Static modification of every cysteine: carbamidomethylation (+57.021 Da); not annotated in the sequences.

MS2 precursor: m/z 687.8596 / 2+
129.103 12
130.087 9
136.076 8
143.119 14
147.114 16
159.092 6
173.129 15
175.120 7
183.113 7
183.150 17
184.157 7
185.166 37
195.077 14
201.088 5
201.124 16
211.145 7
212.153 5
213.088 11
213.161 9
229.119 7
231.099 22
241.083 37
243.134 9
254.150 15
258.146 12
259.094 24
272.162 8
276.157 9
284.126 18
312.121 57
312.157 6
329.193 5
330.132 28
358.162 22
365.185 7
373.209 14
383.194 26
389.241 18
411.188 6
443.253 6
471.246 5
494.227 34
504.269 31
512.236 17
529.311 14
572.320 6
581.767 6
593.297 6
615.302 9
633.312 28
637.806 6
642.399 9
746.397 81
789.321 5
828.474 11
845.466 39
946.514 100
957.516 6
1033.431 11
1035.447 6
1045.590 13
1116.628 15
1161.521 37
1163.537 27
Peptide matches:
- EEAVTVLEDLEK (prob. 0.99)
Modified residues: none | Precursor error: +8.8 ppm | Organism: Homo sapiens | Precursor neutral mass: 1373.705 Da | Order not shown by the fragments: none
Explained peaks: 129.10 -> y1-H2O, 130.09 -> y1-NH3, 147.11 -> y1, 173.13 -> internal VT-CO, 183.11 -> internal VT-H2O, 185.17 -> internal VL-CO, 201.09 -> internal EA, 201.12 -> internal VT, 213.16 -> internal VL, 229.12 -> internal DL, 231.10 -> a2, 241.08 -> b2-H2O, 243.13 -> internal LE, 254.15 -> internal AVT-H2O, 258.15 -> y2-H2O, 259.09 -> b2, 272.16 -> internal AVT, 276.16 -> y2, 312.12 -> b3-H2O, 330.13 -> b3, 358.16 -> internal LED, 365.19 -> y6-NH3^2, 389.24 -> y3, 411.19 -> b4-H2O, 443.25 -> internal TVLE, 471.25 -> internal LEDL, 504.27 -> y4, 512.24 -> b5-H2O, 615.30 -> y5-H2O, 633.31 -> y5, 746.40 -> y6, 845.47 -> y7, 946.51 -> y8, 1045.59 -> y9, 1116.63 -> y10

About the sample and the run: The sample under study is from Homo sapiens. Fragmentation = HCD.